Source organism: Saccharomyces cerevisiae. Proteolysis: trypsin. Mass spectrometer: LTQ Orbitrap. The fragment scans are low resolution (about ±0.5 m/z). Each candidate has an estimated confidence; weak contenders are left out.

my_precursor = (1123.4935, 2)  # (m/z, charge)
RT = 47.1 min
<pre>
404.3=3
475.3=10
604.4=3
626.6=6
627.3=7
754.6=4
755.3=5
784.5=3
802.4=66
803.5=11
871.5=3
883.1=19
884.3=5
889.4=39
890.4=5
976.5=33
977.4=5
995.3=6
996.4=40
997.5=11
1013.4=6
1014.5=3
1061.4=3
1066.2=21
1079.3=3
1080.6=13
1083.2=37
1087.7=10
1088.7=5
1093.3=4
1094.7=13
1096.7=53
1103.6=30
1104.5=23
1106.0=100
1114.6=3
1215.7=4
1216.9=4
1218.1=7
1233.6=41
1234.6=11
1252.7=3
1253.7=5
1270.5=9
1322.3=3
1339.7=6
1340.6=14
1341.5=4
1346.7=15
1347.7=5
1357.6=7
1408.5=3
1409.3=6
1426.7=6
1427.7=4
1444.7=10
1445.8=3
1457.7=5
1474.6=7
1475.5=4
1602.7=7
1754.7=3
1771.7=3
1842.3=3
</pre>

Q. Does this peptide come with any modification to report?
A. No, none.

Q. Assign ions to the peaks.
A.
y3+	404.3
y4+	475.3
y5+	604.4
b5-NH3+	627.3
b6-NH3+	755.3
y7-H2O+	784.5
y7+	802.4
y7+ M+1	803.5
y8-H2O+	871.5
y8+	889.4
y8+ M+1	890.4
y9+	976.5
y9+ M+1	977.4
b8-NH3+	996.4
b8-NH3+ M+1	997.5
b8+	1013.4
b8+ M+1	1014.5
y10+	1104.5
y11+	1233.6
y11+ M+1	1234.6
b10-H2O+	1252.7
b10-NH3+	1253.7
b10+	1270.5
b11-H2O+	1339.7
b11-NH3+	1340.6
b11-NH3+ M+1	1341.5
y12+	1346.7
y12+ M+1	1347.7
b11+	1357.6
b12-H2O+	1426.7
b12+	1444.7
b12+ M+1	1445.8
y13-NH3+	1457.7
y13+	1474.6
y13+ M+1	1475.5
y14+	1602.7
b15-NH3+	1754.7
b15+	1771.7

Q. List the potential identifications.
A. QEEQEQQIEQSSPTEANDR, probability 0.99

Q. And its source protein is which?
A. Adenylate cyclase (CYR1, P08678), residues 17 to 35.

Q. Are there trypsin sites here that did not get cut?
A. Count: 0.

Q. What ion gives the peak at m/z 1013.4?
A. The ion b8+ gives the peak at m/z 1013.4; it corresponds to the first 8 residues (QEEQEQQI), charge 1+.

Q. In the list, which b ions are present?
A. b8, b10, b11, b12 and b15.